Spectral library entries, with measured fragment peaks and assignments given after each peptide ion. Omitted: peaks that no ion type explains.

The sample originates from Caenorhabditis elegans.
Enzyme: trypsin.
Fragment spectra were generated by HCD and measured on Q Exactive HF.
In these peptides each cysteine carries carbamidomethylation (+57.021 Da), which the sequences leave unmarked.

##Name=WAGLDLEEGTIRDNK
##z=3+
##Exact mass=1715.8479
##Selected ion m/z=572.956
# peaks
129.102 ... 725 "y1-H2O", 130.086 ... 122 "y1-NH3", 147.113 ... 233 "y1", 159.092 ... 999 "immonium W", 230.129 ... 348 "a2", 244.130 ... 70 "y2-NH3", 258.124 ... 112 "b2", 261.156 ... 388 "y2", 286.139 ... 496 "int(GLD)", 315.144 ... 135 "b3",
357.176 ... 94 "int(AGLD)", 587.807 ... 107 "y10++", 730.377 ... 278 "y13++", 765.891 ... 81 "y14++", 803.437 ... 521 "y7", 932.481 ... 407 "y8", 1061.520 ... 122 "y9", 1174.607 ... 101 "y10"
Confidence: high

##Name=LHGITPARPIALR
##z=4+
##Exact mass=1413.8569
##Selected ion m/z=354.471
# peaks
110.071 ... 102 "immonium H", 112.087 ... 42 "immonium R-NH3", 158.092 ... 50 "y1-NH3", 175.119 ... 180 "y1", 195.087 ... 71 "int(HG)", 223.155 ... 34 "a2", 251.150 ... 217 "b2", 261.654 ... 54 "b5++", 280.177 ... 79 "a3", 288.203 ... 34 "y2",
290.161 ... 64 "b3-H2O", 298.528 ... 118 "y8+++", 308.172 ... 342 "b3", 325.199 ... 83 "int(PAR)", 359.241 ... 45 "y3", 398.761 ... 307 "y7++", 421.256 ... 122 "b4", 438.777 ... 63 "y8-NH3++", 447.287 ... 999 "y8++", 569.378 ... 163 "y5",
606.371 ... 35 "int(PARPIA)", 779.489 ... 37 "y7-NH3"
Confidence: high

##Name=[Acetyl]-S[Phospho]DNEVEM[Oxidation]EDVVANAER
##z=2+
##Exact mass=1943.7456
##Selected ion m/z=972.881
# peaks
175.119 ... 122 "y1", 227.065 ... 98 "b2-H3PO4", 304.162 ... 108 "y2", 341.108 ... 572 "b3-H3PO4", 375.199 ... 140 "y3", 470.154 ... 999 "b4-H3PO4", 489.242 ... 339 "y4", 560.281 ... 638 "y5", 569.219 ... 282 "b5-H3PO4", 659.346 ... 462 "y6",
698.268 ... 109 "b6-H3PO4", 873.434 ... 127 "y8", 1002.484 ... 286 "y9", 1089.356 ... 169 "b9-H3PO4", 1149.506 ... 101 "y10", 1278.556 ... 586 "y11"
Confidence: high

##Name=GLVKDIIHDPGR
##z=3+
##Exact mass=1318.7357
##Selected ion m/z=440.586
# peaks
110.071 ... 404 "immonium H", 143.118 ... 443 "a2", 165.102 ... 41 "y3++", 171.113 ... 157 "b2", 175.119 ... 147 "y1", 253.093 ... 49 "int(HD)", 291.144 ... 108 "y5++", 329.193 ... 999 "y3", 357.214 ... 33 "int(KDI)", 438.771 ... 35 "b8++",
444.221 ... 93 "y4", 461.741 ... 41 "y8++", 470.300 ... 46 "int(KDII)", 496.280 ... 33 "b9++", 513.300 ... 55 "b5", 525.793 ... 92 "y9++", 581.279 ... 128 "y5", 626.387 ... 56 "b6", 739.469 ... 61 "b7"
Confidence: high